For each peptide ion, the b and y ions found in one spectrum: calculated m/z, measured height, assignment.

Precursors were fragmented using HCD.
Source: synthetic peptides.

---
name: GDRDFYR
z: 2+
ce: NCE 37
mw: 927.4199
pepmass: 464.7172
mzs: [173.056,175.119,329.157,338.182,378.693,436.206,444.184,485.251,591.252,600.278,754.315]
intensities: [0.198,1.000,0.143,0.341,0.750,0.036,0.626,0.881,0.443,0.833,0.173]
ann: ["b(2)","y(1)","b(3)","y(2)","y(5)^2","y(6)^2","b(4)","y(3)","b(5)","y(4)","b(6)"]

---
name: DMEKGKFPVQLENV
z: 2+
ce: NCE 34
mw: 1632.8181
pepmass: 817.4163
mzs: [118.086,232.129,247.075,361.172,376.117,418.702,467.229,474.256,504.212,516.763,537.303,561.234,580.792,602.314,629.861,637.334,689.329,701.855,758.877,798.436,836.397,933.450,945.504,1032.518,1130.620,1160.577,1258.715,1273.661,1402.703]
intensities: [0.162,0.971,1.000,0.170,0.463,0.045,0.178,0.082,0.123,0.141,0.167,0.216,0.277,0.092,0.046,0.288,0.394,0.241,0.178,0.219,0.666,0.065,0.086,0.283,0.164,0.195,0.062,0.104,0.042]
ann: ["y(1)","y(2)","b(2)","y(3)","b(3)","b(7)^2","b(8)^2","y(4)","b(4)","b(9)^2","y(9)^2","b(5)","b(10)^2","y(5)","y(11)^2","b(11)^2","b(6)","b(12)^2","b(13)^2","y(7)","b(7)","b(8)","y(8)","b(9)","y(10)","b(10)","y(11)","b(11)","b(12)"]

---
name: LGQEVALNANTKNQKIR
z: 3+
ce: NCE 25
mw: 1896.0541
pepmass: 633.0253
mzs: [171.113,175.119,288.203,299.171,329.703,393.751,416.298,428.214,444.275,501.296,527.282,536.815,544.357,593.836,598.320,650.378,658.399,685.897,711.404,735.431,786.494,799.952,805.436,861.979,863.982,887.542,892.492,1001.585,1072.622,1186.665,1299.749,1370.786]
intensities: [0.110,0.035,0.012,0.229,0.007,0.009,0.008,0.181,0.008,0.024,0.099,0.054,0.010,0.218,0.048,0.349,0.032,1.000,0.012,0.637,0.011,0.607,0.003,0.005,0.101,0.009,0.426,0.011,0.009,0.014,0.004,0.003]
ann: ["b(2)","y(1)","y(2)","b(3)","y(5)^2","y(6)^2","y(3)","b(4)","y(7)^2","y(8)^2","b(5)","y(9)^2","y(4)","y(10)^2","b(6)","y(11)^2","y(5)","y(12)^2","b(7)","y(13)^2","y(6)","y(14)^2","b(15)^2","b(16)^2","y(15)^2","y(7)","y(16)^2","y(8)","y(9)","y(10)","y(11)","y(12)"]

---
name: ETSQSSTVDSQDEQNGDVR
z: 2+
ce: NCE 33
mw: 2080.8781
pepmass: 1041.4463
mzs: [175.119,231.098,274.187,446.236,560.279,688.337,817.380,932.407,1147.497,1262.524,1361.593,1462.641,1549.672,1636.704]
intensities: [0.185,0.253,1.000,0.254,0.150,0.198,0.260,0.229,0.354,0.722,0.264,0.208,0.282,0.337]
ann: ["y(1)","b(2)","y(2)","y(4)","y(5)","y(6)","y(7)","y(8)","y(10)","y(11)","y(12)","y(13)","y(14)","y(15)"]

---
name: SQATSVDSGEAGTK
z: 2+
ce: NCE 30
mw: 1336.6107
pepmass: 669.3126
mzs: [147.113,216.098,287.135,305.182,376.219,388.183,475.215,475.725,562.283,574.283,649.315,764.342,863.411,950.443,1051.490,1122.527]
intensities: [0.028,1.000,0.441,0.043,0.102,0.135,0.024,0.022,0.115,0.025,0.188,0.494,0.346,0.578,0.634,0.812]
ann: ["y(1)","b(2)","b(3)","y(3)","y(4)","b(4)","b(5)","y(10)^2","y(6)","b(6)","y(7)","y(8)","y(9)","y(10)","y(11)","y(12)"]

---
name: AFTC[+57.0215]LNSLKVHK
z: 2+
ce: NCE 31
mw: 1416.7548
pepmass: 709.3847
mzs: [147.113,219.113,284.172,320.160,383.240,469.793,480.191,511.335,549.808,593.275,600.332,624.419,636.332,673.866,707.318,711.451,825.494,938.578,1035.529,1098.609,1134.598,1199.656,1271.656]
intensities: [0.427,0.959,0.916,0.348,0.391,0.066,0.115,0.357,0.345,0.099,1.000,0.151,0.128,0.219,0.048,0.411,0.915,0.670,0.065,0.473,0.315,0.515,0.115]
ann: ["y(1)","b(2)","y(2)","b(3)","y(3)","y(8)^2","b(4)","y(4)","y(9)^2","b(5)","y(10)^2","y(5)","b(11)^2","y(11)^2","b(6)","y(6)","y(7)","y(8)","b(9)","y(9)","b(10)","y(10)","b(11)"]

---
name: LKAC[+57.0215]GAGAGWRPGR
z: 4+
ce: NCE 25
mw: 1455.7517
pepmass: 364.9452
mzs: [175.119,237.131,242.186,243.151,265.641,267.149,301.160,309.835,313.223,329.193,336.190,364.701,382.186,400.220,409.213,428.730,448.563,464.249,473.254,492.760,530.276,572.775,608.294,658.334]
intensities: [0.044,0.004,0.021,0.013,0.007,0.009,0.009,0.009,0.008,0.078,0.044,0.370,0.018,0.170,0.009,1.000,0.435,0.171,0.015,0.267,0.066,0.138,0.169,0.022]
ann: ["y(1)","b(4)^2","b(2)","y(4)^2","b(5)^2","y(7)^3","b(6)^2","y(9)^3","b(3)","y(3)","y(5)^2","y(6)^2","y(11)^3","y(7)^2","b(12)^3","y(8)^2","y(13)^3","y(9)^2","b(4)","y(10)^2","b(5)","y(11)^2","y(12)^2","b(7)"]

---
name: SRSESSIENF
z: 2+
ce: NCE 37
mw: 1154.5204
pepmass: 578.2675
mzs: [166.086,244.140,280.129,331.172,460.215,547.247,634.279,747.363,876.406,990.449]
intensities: [0.678,0.054,0.168,0.036,0.130,0.088,1.000,0.538,0.742,0.218]
ann: ["y(1)","b(2)","y(2)","b(3)","b(4)","b(5)","b(6)","b(7)","b(8)","b(9)"]

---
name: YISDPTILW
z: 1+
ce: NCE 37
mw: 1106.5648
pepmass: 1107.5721
mzs: [205.097,277.155,318.181,364.187,479.214,576.266,629.366,677.314,744.393,790.398]
intensities: [0.198,1.000,0.192,0.183,0.381,0.037,0.031,0.133,0.009,0.029]
ann: ["y(1)","b(2)","y(2)","b(3)","b(4)","b(5)","y(5)","b(6)","y(6)","b(7)"]